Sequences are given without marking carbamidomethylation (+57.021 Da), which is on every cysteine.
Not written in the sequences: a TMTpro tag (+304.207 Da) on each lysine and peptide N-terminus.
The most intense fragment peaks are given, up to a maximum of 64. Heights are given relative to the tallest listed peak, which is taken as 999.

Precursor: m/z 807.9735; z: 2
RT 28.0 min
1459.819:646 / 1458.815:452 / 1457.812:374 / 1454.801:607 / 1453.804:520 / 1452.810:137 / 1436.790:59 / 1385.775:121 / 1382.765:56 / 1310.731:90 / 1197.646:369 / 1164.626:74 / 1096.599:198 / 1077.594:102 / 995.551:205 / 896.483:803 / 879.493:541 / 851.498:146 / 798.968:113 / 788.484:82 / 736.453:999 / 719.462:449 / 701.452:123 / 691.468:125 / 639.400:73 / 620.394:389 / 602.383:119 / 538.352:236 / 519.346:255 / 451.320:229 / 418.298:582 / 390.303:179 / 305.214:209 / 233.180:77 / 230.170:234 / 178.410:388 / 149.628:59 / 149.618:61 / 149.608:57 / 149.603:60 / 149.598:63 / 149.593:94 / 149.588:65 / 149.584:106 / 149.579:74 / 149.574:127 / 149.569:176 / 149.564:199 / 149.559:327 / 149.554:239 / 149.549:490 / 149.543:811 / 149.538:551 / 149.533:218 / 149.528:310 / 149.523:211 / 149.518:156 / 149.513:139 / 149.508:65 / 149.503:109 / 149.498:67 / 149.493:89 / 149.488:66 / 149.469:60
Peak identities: 451.320 = y1, 538.352 = y2, 639.400 = y3, 736.453 = y4, 896.483 = y5, 995.551 = y6, 1096.599 = y7, 1197.646 = y8, 418.298 = b1, 519.346 = b2, 620.394 = b3, 719.462 = b4, 879.493 = b5, 1077.594 = b7, 1164.626 = b8, 602.383 = b3-H2O, 701.452 = b4-H2O, 390.303 = a1, 691.468 = a4, 851.498 = a5, 798.968 = precursor-H2O(2+), 305.214 = tag ion
Best match: LTTVCPTSK
Estimated probability: 99%
PTMs: only the fixed ones
Chemical formula: C58[13C]14H125N13[15N]4O21S
Calculated monoisotopic mass: 1613.9308 Da
Precursor mass error: +1.0 ppm
Intensity explained: 42%
Bond coverage: 8 of 8
Protein's organism: Homo sapiens
Observed mass: 1613.932 Da

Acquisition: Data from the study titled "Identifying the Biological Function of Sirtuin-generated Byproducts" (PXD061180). Species of origin: Homo sapiens. Sample conditions: strain: HCT116; material: cell lysate; extract: soluble fraction after 48-58 °C heat gradient; multiplexed treatments: water control, O-acetyl-ADP-ribose, ADP-ribose, nicotinamide, NAD, AMP (1 mM each). Proteolytic enzyme: trypsin. Instrument: Orbitrap Fusion Lumos; fragmentation: HCD.